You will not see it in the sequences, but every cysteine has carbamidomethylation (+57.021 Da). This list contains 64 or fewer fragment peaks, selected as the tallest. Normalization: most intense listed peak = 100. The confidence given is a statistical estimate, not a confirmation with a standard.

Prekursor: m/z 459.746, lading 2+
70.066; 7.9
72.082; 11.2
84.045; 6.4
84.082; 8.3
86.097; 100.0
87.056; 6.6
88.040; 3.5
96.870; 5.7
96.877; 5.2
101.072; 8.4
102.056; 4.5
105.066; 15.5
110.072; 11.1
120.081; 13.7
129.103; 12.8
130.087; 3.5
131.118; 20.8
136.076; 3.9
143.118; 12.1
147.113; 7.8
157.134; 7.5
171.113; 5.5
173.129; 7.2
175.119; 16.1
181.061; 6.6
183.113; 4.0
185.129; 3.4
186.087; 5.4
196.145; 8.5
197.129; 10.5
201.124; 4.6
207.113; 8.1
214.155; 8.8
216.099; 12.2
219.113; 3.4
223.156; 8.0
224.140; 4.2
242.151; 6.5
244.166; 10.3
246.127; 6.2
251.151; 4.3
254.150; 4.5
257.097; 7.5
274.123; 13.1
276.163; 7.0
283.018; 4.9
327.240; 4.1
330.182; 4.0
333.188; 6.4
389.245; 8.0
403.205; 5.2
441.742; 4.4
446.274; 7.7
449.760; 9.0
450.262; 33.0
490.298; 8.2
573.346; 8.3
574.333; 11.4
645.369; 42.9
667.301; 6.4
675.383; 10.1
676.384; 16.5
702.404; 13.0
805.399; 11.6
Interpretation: LCAQLASR
Confidence in the match: confident
Other possibilities: nothing close
Mods: only the fixed ones | Calculated monoisotopic mass: 917.4753 Da | Matched intensity: 35% | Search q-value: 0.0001 | Measured neutral mass: 917.477 Da
Matched peaks: y1 (175.12) | y3 (333.19) | y4 (446.27) | y5 (574.33) | y6 (645.37) | y7 (805.40) | y7²⁺ (403.21) | b2 (274.12) | a2 (246.13) | imm(Q-NH3) (84.05) | imm(L/I) (86.10) | imm(Q) (101.07)

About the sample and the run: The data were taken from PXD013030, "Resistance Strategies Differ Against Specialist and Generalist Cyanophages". Proteins were subjected to digestion with trypsin. Measured on Q Exactive (HCD).